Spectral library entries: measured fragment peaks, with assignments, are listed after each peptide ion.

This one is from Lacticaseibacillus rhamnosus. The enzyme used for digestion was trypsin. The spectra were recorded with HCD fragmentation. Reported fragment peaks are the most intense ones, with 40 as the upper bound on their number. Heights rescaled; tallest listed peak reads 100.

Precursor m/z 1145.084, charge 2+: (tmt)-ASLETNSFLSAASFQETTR
'122.825' '40'
'151.621' '32'
'151.638' '46'
'151.694' '30'
'175.119' '33' "y1"
'190.341' '33'
'191.910' '34'
'191.919' '45'
'228.884' '79'
'230.170' '64' "whole tag"
'250.643' '35'
'250.658' '46'
'250.672' '33'
'301.207' '43' "b1"
'377.214' '40' "y3"
'388.239' '58' "b2"
'487.290' '47'
'491.261' '62'
'491.306' '45'
'501.324' '42' "b3"
'630.366' '65' "b4"
'731.414' '34' "b5"
'761.357' '70'
'767.582' '99'
'767.673' '36'
'845.463' '34' "b6"
'1049.114' '30'
'1097.522' '37' "y10"
'1136.077' '100' "parent-H2O++"
'1210.599' '34' "y11"
'1325.422' '35'
'1325.591' '35'
'1353.562' '44'
'1357.676' '35' "y12"
'1444.705' '35' "y13"
'1659.795' '49' "y15"
'1788.834' '41' "y16"
'2032.370' '38'
'2059.989' '35'
'2132.024' '82'
Certainty: high, 99%

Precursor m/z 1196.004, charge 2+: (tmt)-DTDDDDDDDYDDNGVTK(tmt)
'122.813' '25'
'122.824' '29'
'122.830' '26'
'122.838' '34'
'191.917' '38'
'191.935' '25'
'191.945' '26'
'228.879' '29'
'228.896' '56'
'230.170' '59' "whole tag"
'250.662' '53'
'250.678' '23'
'250.704' '32'
'376.276' '57' "y1"
'477.324' '45' "y2"
'487.215' '24'
'487.297' '53'
'487.363' '24'
'491.279' '24'
'491.324' '43'
'491.391' '25'
'561.273' '63' "b3"
'676.298' '52' "b4"
'747.457' '60' "y5"
'767.487' '29'
'767.658' '100'
'767.881' '25'
'791.327' '28' "b5"
'862.483' '59' "y6"
'906.351' '35' "b6"
'1136.400' '24' "b8"
'1140.570' '25' "y8"
'1186.991' '41' "parent-H2O++"
'1251.431' '40' "b9"
'1255.605' '33' "y9"
'1325.410' '33'
'1353.590' '39' "y10-NH3"
'1529.527' '24' "b11"
'1644.543' '41' "b12"
'2032.462' '24'
Certainty: high, 99%

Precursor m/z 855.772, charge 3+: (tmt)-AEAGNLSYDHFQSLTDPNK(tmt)
'110.071' '55' "immonium H"
'122.816' '13'
'151.622' '13'
'191.892' '11'
'191.913' '20'
'228.896' '20'
'230.171' '15' "whole tag"
'250.640' '12'
'250.654' '19'
'376.275' '14' "y1"
'487.266' '12'
'487.309' '12'
'491.229' '14'
'491.263' '14'
'491.316' '20'
'587.371' '100' "y3"
'630.317' '25'
'644.310' '23' "b10++"
'644.813' '24' "b10++ M+1"
'672.355' '14' "b5"
'702.398' '14' "y4"
'703.850' '16'
'715.454' '30'
'761.393' '19'
'767.639' '35'
'782.377' '14'
'785.435' '17' "b6"
'803.450' '16' "y5"
'816.891' '18' "b13-NH3++"
'865.428' '20'
'872.472' '11' "b7"
'990.476' '12'
'1003.568' '17' "y7"
'1036.527' '11'
'1131.628' '12' "y8"
'1150.559' '36' "b9"
'1325.416' '14'
'1353.618' '12'
'1671.172' '11'
'2032.514' '11'
Certainty: high, 99%

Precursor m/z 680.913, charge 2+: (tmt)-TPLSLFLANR
'114.512' '5'
'120.081' '15' "immonium F"
'175.119' '22' "y1"
'175.156' '7'
'176.160' '14'
'188.160' '7'
'191.891' '6'
'228.887' '8'
'230.170' '48' "whole tag"
'250.637' '7'
'272.136' '8' "y2-NH3"
'287.192' '15'
'303.223' '34' "a1"
'331.218' '70' "b1"
'362.234' '6'
'473.284' '6' "y4"
'487.296' '6'
'491.230' '7'
'541.355' '7' "b3"
'620.352' '6' "y5"
'628.386' '9' "b4"
'658.899' '27'
'671.908' '16' "parent-H2O++"
'672.404' '20' "parent-NH3++"
'733.435' '5' "y6"
'741.470' '19' "b5"
'761.407' '7'
'767.567' '11'
'820.468' '13' "y7"
'888.538' '20' "b6"
'933.553' '7' "y8"
'1001.622' '10' "b7"
'1013.585' '6' "y9-NH3"
'1030.605' '100' "y9"
'1072.664' '5' "b8"
'1131.656' '15'
'1159.658' '7'
'1186.693' '8' "b9"
'1202.687' '25'
'1203.692' '70'
Certainty: high, 99%

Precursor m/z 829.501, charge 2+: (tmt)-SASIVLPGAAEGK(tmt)
'122.819' '6'
'151.626' '8'
'191.898' '11'
'191.928' '6'
'228.894' '14'
'230.170' '35' "whole tag"
'250.637' '7'
'250.652' '8'
'250.681' '5'
'317.202' '12' "b1"
'376.276' '11' "y1"
'388.239' '8' "b2"
'433.298' '21' "y2"
'475.273' '28' "b3"
'487.226' '6'
'487.269' '7'
'491.255' '14'
'560.360' '8' "a4"
'562.341' '12' "y3"
'570.344' '6' "b4-H2O"
'588.355' '31' "b4"
'633.379' '8' "y4"
'687.425' '57' "b5"
'704.412' '6' "y5"
'761.278' '7'
'761.357' '7'
'761.435' '8' "y6"
'767.635' '16'
'800.508' '52' "b6"
'820.498' '8' "parent-H2O++"
'820.995' '10' "parent-H2O++ M+1"
'858.489' '100' "y7"
'971.573' '26' "y8"
'1070.640' '18' "y9"
'1225.706' '5' "b11"
'1325.406' '7'
'1341.795' '5' "y12"
'1353.467' '8'
'1499.863' '5'
'1500.876' '24'
Certainty: high, 99%